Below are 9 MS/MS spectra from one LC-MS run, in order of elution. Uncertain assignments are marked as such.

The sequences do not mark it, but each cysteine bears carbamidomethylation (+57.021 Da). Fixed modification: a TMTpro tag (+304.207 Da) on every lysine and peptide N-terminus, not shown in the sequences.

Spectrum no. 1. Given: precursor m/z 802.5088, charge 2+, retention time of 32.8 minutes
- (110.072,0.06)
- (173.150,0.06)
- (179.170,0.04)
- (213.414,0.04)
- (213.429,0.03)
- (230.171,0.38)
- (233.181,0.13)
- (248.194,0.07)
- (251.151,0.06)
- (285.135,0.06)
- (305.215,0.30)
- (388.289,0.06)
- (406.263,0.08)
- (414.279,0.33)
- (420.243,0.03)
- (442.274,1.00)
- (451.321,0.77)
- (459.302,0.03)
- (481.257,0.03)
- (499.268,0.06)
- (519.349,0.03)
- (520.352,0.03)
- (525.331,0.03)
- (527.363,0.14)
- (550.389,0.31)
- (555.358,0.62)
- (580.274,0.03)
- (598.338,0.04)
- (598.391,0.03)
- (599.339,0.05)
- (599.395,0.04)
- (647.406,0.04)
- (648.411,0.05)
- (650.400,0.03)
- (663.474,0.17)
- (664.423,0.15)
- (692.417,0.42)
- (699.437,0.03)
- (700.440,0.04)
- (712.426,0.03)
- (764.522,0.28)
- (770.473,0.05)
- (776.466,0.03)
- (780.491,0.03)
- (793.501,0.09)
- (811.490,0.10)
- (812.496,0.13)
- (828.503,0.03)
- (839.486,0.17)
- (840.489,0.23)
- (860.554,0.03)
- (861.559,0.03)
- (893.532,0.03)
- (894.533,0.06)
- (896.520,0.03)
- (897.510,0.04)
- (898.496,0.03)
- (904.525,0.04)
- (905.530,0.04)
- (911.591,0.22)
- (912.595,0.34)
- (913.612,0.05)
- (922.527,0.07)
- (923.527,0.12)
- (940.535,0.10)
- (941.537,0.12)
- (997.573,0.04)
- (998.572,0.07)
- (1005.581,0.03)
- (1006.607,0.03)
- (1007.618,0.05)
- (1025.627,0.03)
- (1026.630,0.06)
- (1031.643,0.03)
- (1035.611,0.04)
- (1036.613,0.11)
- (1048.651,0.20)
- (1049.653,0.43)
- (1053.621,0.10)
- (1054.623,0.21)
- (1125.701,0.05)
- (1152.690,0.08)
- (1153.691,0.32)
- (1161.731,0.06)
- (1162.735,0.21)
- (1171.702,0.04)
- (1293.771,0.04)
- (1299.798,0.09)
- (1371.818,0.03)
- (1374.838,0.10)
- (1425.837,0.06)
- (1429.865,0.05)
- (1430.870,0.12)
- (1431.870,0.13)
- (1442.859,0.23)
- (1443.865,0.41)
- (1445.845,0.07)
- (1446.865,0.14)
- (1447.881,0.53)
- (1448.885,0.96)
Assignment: HLHFTLVK selected as M+1
Conf.: secure
Could also be: none
Measured neutral mass: 1603.003 Da (M+1 peak)
Identified fragments: imm. H at 110.07, tag ion at 305.22, a1 at 414.28, b4 2+ at 420.24, b1 at 442.27, y1 at 451.32, internal LHFT at 499.27, a2 at 527.36, y2 at 550.39, b2 at 555.36, y3 at 663.47, a3 at 664.42, b3 at 692.42, y4 at 764.52, a4 at 811.49, a4 iso1 at 812.50, b4 at 839.49, b4 iso1 at 840.49, y5 at 911.59, y5 iso1 at 912.60, b5-H2O at 922.53, b5-H2O iso1 at 923.53, b5 at 940.54, b5 iso1 at 941.54, a6 at 1025.63, a6 iso1 at 1026.63, b6-H2O at 1035.61, b6-H2O iso1 at 1036.61, y6 at 1048.65, y6 iso1 at 1049.65, b6 at 1053.62, b6 iso1 at 1054.62, b7 at 1152.69, b7 iso1 at 1153.69, y7 at 1161.73, y7 iso1 at 1162.74

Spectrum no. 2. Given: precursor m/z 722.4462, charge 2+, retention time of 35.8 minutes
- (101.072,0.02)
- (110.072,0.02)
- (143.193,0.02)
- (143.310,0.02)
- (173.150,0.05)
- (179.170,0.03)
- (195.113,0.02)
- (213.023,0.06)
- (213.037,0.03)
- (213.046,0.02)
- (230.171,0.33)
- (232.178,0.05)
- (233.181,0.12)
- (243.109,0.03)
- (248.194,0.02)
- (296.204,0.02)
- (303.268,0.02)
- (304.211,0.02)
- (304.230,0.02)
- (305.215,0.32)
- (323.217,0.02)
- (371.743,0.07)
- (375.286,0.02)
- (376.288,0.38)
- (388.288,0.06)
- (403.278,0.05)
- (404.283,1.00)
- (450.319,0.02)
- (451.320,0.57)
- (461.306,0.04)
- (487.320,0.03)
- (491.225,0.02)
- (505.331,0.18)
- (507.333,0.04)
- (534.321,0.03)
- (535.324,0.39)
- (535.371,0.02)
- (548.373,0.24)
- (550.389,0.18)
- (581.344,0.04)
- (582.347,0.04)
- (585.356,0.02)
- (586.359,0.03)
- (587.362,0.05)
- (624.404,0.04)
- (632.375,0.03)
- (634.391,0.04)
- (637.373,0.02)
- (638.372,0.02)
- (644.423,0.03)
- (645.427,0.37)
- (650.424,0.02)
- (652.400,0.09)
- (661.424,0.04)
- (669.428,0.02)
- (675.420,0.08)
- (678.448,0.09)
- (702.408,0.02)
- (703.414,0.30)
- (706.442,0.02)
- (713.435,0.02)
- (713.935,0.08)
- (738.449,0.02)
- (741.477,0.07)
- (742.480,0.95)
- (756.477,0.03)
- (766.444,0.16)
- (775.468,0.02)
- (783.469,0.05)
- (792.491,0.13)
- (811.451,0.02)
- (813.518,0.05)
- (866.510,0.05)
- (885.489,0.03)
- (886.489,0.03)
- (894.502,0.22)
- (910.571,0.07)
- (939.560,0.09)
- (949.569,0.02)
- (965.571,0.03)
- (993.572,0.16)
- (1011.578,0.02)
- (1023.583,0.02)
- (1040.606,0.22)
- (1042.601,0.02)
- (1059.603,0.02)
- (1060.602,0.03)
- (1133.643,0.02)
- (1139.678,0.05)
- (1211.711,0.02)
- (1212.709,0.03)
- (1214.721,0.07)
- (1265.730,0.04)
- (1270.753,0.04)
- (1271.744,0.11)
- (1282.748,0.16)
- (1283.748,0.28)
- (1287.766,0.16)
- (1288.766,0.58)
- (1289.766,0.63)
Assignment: VTFNQVK
Conf.: secure
Could also be: none
Measured neutral mass: 1442.878 Da
Peptide ends: one end was not made by the enzyme
Identified fragments: imm. Q at 101.07, tag ion at 305.22, a1 at 376.29, b1 at 404.28, y1 at 451.32, b2-H2O at 487.32, internal TFNQ at 491.23, b2 at 505.33, y2 at 550.39, a3 at 624.40, b3-H2O at 634.39, b3 at 652.40, y3-NH3 at 661.42, y3 at 678.45, precursor-H2O 2+ at 713.44, precursor-NH3 2+ at 713.94, a4 at 738.45, b4 at 766.44, y4-NH3 at 775.47, y4 at 792.49, a5 at 866.51, b5 at 894.50, y5 at 939.56, a6 at 965.57, b6 at 993.57, y6-NH3 at 1023.58, y6 at 1040.61

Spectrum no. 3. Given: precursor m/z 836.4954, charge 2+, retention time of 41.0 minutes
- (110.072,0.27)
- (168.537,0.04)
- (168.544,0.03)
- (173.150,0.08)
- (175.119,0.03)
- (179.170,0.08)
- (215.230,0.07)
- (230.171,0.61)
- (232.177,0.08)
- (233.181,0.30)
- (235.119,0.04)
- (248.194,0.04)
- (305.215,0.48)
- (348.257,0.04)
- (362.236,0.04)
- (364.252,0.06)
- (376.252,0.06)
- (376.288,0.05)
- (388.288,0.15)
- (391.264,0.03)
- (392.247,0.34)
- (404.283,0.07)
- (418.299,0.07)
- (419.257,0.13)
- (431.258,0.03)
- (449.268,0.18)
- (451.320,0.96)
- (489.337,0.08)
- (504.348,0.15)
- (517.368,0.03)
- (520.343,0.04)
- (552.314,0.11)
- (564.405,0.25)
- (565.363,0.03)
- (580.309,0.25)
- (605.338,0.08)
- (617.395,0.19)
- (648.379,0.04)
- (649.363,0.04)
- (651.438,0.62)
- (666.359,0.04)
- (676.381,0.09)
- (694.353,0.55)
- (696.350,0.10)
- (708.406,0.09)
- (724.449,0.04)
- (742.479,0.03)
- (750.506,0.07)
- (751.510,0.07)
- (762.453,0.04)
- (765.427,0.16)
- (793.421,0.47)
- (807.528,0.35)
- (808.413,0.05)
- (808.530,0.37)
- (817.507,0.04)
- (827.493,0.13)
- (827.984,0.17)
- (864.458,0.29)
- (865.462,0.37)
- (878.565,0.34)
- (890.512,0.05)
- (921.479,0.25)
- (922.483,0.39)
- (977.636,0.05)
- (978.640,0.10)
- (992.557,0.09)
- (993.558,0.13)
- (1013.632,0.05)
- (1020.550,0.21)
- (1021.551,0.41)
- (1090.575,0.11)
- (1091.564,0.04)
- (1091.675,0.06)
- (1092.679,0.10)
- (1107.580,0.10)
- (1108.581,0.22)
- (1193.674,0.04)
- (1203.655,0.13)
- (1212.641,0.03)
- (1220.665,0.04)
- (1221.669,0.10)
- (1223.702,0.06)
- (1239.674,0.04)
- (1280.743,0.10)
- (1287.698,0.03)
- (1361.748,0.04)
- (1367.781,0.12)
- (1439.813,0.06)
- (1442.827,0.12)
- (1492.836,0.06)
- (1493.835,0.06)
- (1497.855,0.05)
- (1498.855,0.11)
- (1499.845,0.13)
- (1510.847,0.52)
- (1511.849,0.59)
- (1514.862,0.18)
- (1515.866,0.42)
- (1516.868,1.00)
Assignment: M(ox)QNVINTVK selected as M+1
Conf.: secure
Could also be: none
Measured neutral mass: 1670.976 Da (M+1 peak)
Identified fragments: tag ion at 305.22, y1 at 451.32, a2 at 552.31, b2 at 580.31, y3 at 651.44, a3 at 666.36, b3 at 694.35, a4 at 765.43, b4 at 793.42, y5 at 878.57, y6 at 977.64, y6 iso1 at 978.64, a6 at 992.56, a6 iso1 at 993.56, b6 at 1020.55, b6 iso1 at 1021.55, y7 at 1091.68, y7 iso1 at 1092.68, b8 at 1220.67, b8 iso1 at 1221.67

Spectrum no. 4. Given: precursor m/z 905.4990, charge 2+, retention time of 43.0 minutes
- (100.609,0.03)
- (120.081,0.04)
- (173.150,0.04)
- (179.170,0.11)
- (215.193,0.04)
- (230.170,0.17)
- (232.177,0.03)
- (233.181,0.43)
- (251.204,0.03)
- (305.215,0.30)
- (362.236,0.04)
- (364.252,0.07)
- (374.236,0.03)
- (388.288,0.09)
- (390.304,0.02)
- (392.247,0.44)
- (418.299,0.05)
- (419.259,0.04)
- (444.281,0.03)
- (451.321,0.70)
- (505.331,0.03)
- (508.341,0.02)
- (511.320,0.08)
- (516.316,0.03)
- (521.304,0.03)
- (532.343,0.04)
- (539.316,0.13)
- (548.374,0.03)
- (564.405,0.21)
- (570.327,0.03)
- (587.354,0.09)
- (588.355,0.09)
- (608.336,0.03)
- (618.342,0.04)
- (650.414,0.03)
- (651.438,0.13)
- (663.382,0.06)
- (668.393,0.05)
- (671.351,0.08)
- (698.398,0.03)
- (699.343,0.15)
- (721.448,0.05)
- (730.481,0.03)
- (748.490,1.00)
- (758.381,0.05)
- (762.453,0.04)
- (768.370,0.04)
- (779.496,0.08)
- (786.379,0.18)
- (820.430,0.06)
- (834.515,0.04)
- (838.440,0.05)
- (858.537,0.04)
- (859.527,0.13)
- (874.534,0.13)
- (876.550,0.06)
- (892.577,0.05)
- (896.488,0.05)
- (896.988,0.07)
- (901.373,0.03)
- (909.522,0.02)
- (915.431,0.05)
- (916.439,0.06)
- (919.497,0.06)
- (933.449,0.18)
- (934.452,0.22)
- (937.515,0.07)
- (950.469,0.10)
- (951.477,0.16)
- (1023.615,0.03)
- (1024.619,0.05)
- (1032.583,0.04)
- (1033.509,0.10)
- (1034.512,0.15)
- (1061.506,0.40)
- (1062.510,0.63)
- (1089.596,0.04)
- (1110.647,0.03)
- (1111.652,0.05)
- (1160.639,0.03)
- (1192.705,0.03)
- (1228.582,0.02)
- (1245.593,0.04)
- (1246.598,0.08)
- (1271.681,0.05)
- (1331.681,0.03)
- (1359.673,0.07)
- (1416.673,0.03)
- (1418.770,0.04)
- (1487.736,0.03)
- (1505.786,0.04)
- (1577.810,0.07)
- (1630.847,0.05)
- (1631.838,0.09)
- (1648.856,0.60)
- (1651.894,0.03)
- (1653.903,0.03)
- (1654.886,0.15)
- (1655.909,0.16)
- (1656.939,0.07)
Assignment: SFCSFQPSLK selected as M+1
Conf.: secure
Could also be: none
Measured neutral mass: 1808.983 Da (M+1 peak)
Identified fragments: imm. F at 120.08, tag ion at 305.22, a1 at 364.25, b1 at 392.25, y1 at 451.32, a2 at 511.32, b2-H2O at 521.30, b2 at 539.32, y2 at 564.41, y3 at 651.44, a3 at 671.35, b3 at 699.34, y4-H2O at 730.48, y4 at 748.49, a4 at 758.38, b4-H2O at 768.37, b4 at 786.38, y5-H2O at 858.54, y5-NH3 at 859.53, y5 at 876.55, precursor-NH3 2+ at 896.49, precursor-NH3 2+ iso1 at 896.99, b5-H2O at 915.43, b5-H2O iso1 at 916.44, b5 at 933.45, b5 iso1 at 934.45, y6 at 1023.62, y6 iso1 at 1024.62, a6 at 1033.51, a6 iso1 at 1034.51, b6 at 1061.51, b6 iso1 at 1062.51, y7 at 1110.65, y7 iso1 at 1111.65, b8 at 1245.59, b8 iso1 at 1246.60

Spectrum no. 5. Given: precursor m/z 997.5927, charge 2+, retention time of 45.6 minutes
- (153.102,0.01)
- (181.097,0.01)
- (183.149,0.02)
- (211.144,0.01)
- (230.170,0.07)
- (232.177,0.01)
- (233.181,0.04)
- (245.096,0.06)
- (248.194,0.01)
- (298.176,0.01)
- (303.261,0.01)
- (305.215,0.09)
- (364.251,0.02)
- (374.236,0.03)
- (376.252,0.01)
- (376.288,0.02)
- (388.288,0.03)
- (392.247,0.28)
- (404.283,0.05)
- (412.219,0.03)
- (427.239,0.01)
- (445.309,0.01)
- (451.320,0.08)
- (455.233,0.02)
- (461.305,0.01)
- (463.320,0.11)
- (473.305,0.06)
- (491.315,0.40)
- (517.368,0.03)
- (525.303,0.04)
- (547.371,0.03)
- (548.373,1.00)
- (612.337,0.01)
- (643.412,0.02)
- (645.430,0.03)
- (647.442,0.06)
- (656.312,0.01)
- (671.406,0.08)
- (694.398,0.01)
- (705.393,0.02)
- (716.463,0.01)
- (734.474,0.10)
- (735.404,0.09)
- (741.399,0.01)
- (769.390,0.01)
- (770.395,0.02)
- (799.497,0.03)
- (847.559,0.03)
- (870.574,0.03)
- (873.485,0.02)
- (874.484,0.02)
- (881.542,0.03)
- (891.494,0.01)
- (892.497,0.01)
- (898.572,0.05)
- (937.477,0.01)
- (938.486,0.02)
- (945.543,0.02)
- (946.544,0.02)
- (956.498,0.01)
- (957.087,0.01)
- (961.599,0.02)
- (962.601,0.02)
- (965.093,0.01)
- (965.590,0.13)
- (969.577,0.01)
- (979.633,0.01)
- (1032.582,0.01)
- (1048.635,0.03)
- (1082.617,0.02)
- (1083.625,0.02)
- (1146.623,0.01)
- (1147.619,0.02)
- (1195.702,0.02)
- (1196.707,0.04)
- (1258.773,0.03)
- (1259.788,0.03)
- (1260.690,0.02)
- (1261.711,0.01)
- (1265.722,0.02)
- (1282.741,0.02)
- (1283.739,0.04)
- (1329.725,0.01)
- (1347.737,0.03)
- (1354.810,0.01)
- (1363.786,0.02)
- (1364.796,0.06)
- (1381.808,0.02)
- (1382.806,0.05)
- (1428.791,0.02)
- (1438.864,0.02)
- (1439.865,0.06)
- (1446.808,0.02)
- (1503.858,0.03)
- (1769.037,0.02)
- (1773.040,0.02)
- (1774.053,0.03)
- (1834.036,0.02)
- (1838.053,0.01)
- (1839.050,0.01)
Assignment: SVPM(ox)PLSNISVPK selected as M+1
Conf.: secure
Could also be: none
Measured neutral mass: 1993.171 Da (M+1 peak)
Identified fragments: internal PL-CO at 183.15, internal PL at 211.14, internal PM(ox) at 245.10, internal PLS at 298.18, tag ion at 305.22, a1 at 364.25, b1 at 392.25, internal PLSN at 412.22, y1 at 451.32, internal PM(ox)PL at 455.23, a2 at 463.32, b2-H2O at 473.31, b2 at 491.32, internal PLSNI at 525.30, y2 at 548.37, internal PLSNIS at 612.34, y3 at 647.44, internal PM(ox)PLSN at 656.31, b4-CH4SO at 671.41, y10-H2O 2+ at 694.40, y4-H2O at 716.46, y4 at 734.47, b4 at 735.40, y5 at 847.56, b6-CH4SO at 881.54, b6 at 945.54, b6 iso1 at 946.54, y6 at 961.60, y6 iso1 at 962.60, precursor-CH4SO 2+ at 965.09, precursor-CH4SO 2+ iso1 at 965.59, b7 at 1032.58, y7 at 1048.64, b8-CH4SO at 1082.62, b8-CH4SO iso1 at 1083.63, b8 at 1146.62, b8 iso1 at 1147.62, b9-CH4SO at 1195.70, b9-CH4SO iso1 at 1196.71, y9 at 1258.77, b10-CH4SO at 1282.74, b10-CH4SO iso1 at 1283.74, b11-CH4SO at 1381.81, b11-CH4SO iso1 at 1382.81, y11-CH4SO at 1438.86, y11-CH4SO iso1 at 1439.87

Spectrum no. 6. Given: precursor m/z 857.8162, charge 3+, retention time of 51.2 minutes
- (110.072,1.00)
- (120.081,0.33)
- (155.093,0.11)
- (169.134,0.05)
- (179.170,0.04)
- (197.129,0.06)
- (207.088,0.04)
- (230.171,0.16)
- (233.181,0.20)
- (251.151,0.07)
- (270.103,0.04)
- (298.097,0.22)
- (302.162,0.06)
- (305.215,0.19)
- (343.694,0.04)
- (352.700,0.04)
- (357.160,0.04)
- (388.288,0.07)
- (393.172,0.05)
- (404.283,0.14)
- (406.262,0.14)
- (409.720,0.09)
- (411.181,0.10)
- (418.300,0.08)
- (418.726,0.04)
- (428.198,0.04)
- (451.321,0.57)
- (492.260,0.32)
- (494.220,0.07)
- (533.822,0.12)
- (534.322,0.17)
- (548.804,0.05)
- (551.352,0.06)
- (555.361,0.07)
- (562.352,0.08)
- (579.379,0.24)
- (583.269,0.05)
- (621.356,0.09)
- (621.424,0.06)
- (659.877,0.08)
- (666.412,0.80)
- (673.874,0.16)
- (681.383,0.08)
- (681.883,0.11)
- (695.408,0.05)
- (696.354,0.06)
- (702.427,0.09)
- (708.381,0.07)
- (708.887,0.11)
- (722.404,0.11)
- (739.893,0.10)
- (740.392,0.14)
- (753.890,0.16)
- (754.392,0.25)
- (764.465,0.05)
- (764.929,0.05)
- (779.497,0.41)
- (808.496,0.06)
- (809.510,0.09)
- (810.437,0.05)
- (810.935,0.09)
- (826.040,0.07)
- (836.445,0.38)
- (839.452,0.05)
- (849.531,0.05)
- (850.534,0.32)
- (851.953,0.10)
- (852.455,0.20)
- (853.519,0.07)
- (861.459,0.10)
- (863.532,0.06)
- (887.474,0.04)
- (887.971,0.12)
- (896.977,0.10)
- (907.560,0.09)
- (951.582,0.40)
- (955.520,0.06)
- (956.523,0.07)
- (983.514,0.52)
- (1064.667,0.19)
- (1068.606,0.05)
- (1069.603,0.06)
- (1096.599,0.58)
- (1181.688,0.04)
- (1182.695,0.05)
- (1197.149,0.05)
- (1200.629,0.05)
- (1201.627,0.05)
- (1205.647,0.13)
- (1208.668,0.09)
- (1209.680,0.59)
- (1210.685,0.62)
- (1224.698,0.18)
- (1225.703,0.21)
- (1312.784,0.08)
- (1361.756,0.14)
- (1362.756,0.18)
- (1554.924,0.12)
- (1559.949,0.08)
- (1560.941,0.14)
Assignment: TQSTNFLIHCLTALSQK selected as M+1
Conf.: secure
Could also be: none
Measured neutral mass: 2570.427 Da (M+1 peak)
Identified fragments: imm. H at 110.07, imm. F at 120.08, internal IH at 251.15, internal HC-CO at 270.10, internal HC at 298.10, tag ion at 305.22, b1 at 406.26, internal IHC at 411.18, y1 at 451.32, b2 at 534.32, y2-NH3 at 562.35, y2 at 579.38, b3 at 621.36, y3 at 666.41, b9 2+ at 673.87, y9 2+ at 681.38, y9 2+ iso1 at 681.88, b4 at 722.40, b10 2+ at 753.89, b10 2+ iso1 at 754.39, y4 at 779.50, b11 2+ at 810.44, b11 2+ iso1 at 810.94, b5 at 836.45, y5 at 850.53, b12-H2O 2+ at 851.95, b12-H2O 2+ iso1 at 852.46, b13-H2O 2+ at 887.47, b13-H2O 2+ iso1 at 887.97, y6 at 951.58, a6 at 955.52, a6 iso1 at 956.52, b6 at 983.51, y7 at 1064.67, a7 at 1068.61, a7 iso1 at 1069.60, b7 at 1096.60, a8 at 1181.69, a8 iso1 at 1182.70, b8 at 1209.68, b8 iso1 at 1210.69, y8 at 1224.70, y8 iso1 at 1225.70, y9 at 1361.76, y9 iso1 at 1362.76

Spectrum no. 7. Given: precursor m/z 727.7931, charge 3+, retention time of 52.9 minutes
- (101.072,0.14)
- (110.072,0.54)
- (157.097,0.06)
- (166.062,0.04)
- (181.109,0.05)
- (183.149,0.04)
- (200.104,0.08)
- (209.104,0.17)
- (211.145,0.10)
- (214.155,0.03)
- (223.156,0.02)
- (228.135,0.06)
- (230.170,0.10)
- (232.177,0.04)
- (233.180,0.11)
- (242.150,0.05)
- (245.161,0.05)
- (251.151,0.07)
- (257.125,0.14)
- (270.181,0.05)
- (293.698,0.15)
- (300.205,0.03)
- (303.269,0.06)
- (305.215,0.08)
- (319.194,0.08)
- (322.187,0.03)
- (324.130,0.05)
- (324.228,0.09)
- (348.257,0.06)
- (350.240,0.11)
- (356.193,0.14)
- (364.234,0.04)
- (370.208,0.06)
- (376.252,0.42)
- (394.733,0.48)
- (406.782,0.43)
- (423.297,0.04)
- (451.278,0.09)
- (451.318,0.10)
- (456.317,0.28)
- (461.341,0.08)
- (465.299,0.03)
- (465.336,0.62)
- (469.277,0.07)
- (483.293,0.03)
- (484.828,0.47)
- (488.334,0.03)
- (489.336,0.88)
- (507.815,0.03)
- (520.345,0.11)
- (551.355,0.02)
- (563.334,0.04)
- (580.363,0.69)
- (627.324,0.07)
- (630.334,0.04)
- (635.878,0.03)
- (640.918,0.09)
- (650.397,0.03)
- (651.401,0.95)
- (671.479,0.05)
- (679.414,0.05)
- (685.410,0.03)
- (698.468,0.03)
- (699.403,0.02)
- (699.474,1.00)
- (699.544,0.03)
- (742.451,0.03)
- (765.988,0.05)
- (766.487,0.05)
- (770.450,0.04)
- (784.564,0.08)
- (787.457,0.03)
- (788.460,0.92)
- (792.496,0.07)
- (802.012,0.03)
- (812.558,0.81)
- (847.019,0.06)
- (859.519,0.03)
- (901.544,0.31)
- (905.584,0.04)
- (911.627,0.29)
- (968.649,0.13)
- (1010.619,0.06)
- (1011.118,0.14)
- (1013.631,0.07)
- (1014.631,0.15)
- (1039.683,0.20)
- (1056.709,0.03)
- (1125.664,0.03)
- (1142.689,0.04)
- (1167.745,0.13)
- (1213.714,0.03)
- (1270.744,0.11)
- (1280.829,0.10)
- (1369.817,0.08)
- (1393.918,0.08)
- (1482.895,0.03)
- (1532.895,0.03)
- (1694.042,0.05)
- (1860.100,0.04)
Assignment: none found
Measured neutral mass: 2180.357 Da

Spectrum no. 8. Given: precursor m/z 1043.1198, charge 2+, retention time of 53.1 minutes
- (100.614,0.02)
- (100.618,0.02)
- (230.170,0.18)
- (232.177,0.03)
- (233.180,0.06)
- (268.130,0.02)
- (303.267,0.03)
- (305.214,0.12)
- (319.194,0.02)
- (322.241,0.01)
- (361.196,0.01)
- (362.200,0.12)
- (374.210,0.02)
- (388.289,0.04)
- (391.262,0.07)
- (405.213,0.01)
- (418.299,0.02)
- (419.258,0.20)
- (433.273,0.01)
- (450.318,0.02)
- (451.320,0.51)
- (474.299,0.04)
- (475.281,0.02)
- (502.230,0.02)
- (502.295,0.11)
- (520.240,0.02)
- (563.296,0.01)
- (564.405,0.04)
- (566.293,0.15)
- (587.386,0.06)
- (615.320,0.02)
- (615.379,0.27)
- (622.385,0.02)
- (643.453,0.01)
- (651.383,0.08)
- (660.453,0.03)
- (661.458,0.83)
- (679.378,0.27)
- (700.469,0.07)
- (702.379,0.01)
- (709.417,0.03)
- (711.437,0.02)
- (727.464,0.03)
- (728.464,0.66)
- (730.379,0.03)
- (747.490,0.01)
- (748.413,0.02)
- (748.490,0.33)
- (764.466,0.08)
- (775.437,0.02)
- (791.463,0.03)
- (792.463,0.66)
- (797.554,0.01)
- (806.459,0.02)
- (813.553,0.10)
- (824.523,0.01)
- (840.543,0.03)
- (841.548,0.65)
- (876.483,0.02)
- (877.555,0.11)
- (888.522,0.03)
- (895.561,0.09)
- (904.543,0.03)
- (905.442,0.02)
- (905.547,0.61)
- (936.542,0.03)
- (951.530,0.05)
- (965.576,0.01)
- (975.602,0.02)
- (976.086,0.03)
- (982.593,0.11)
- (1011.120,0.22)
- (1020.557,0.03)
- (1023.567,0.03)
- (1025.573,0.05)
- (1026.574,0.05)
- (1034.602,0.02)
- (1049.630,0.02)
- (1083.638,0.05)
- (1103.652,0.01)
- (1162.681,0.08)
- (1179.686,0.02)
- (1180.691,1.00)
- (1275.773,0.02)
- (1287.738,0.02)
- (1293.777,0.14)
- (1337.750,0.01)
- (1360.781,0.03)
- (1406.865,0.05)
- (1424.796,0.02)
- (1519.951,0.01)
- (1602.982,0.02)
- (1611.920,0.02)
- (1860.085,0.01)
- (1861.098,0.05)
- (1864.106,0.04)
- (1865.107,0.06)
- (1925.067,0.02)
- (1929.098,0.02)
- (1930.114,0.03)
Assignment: NM(ox)LLIPTSFSPLK
Conf.: secure
Could also be: none
Measured neutral mass: 2084.225 Da
Peptide ends: one end was not made by the enzyme
Identified fragments: tag ion at 305.21, internal M(ox)LL at 374.21, a1 at 391.26, b1 at 419.26, y1 at 451.32, b2-CH4SO at 502.30, internal PTSFS at 520.24, y2 at 564.41, b2 at 566.29, b3-CH4SO at 615.38, a3 at 651.38, y3 at 661.46, b3 at 679.38, b4-CH4SO at 728.46, y4 at 748.49, a4 at 764.47, b4-NH3 at 775.44, b4 at 792.46, b5-CH4SO at 841.55, y5-H2O at 877.56, b5-NH3 at 888.52, y5 at 895.56, b5 at 905.55, y6 at 982.59, precursor-CH4SO 2+ at 1011.12, precursor-NH3 2+ at 1034.60, y7 at 1083.64, b7 at 1103.65, y8-H2O at 1162.68, y8 at 1180.69, y9-H2O at 1275.77, y9 at 1293.78, b9 at 1337.75, b10-CH4SO at 1360.78, y10 at 1406.87, y11 at 1519.95, y12-CH4SO at 1602.98

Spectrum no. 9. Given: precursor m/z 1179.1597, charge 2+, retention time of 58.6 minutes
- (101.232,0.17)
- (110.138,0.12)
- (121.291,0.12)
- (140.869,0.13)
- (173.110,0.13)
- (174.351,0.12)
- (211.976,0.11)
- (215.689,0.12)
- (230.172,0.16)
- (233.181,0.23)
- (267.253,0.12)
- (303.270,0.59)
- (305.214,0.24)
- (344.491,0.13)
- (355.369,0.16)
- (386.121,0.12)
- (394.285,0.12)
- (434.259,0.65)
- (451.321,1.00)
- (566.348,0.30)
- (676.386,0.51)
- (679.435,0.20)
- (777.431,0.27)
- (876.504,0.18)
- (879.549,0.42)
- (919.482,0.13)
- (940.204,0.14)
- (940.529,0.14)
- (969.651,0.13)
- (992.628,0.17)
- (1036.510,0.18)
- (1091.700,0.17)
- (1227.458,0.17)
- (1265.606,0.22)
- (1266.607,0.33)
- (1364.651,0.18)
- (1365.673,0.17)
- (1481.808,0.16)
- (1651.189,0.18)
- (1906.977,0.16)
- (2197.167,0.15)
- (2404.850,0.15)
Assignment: ELETVCNDVLSLLDK selected as M+1
Conf.: probable
Could also be: none
Measured neutral mass: 2356.305 Da (M+1 peak)
Identified fragments: tag ion at 305.21, b1 at 434.26, y1 at 451.32, y2 at 566.35, b3 at 676.39, y3 at 679.44, b4 at 777.43, b5 at 876.50, y5 at 879.55, y6 at 992.63, y7 at 1091.70, b8 at 1265.61, b8 iso1 at 1266.61, b9 at 1364.65

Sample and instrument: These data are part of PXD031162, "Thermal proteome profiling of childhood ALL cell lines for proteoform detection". The biological source of the sample is Homo sapiens. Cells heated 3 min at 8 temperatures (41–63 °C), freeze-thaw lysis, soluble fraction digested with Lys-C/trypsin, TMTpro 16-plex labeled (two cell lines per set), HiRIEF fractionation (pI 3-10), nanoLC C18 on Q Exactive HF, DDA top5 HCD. Sample details: material: cells; health: childhood B cell precursor acute lymphoblastic leukemia; extract: soluble protein after heat treatment; fraction: 57. Protease for the digest: trypsin. The instrument in this experiment was Q Exactive HF; ions were fragmented by HCD.